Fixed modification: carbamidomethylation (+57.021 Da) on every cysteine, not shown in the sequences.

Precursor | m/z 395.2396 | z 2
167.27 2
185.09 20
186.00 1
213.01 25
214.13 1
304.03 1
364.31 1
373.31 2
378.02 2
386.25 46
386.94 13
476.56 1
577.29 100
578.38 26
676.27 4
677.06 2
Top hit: LVTDLTK
Match confidence: fair
Fragment matches: 577.29 [y(5)], 676.27 [y(6)], 213.01 [b(2)], 185.09 [a(2)], 386.25 [precursor-18^2+], 578.38 [y(5) isotope]

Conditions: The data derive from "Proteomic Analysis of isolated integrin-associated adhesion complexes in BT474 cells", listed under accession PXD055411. Source organism: Homo sapiens. Conditions of this sample: strain: BT474; material: isolated integrin-associated adhesion complexes. Spectra were acquired on LTQ FT. Expect fragment mass errors of up to 0.5 m/z.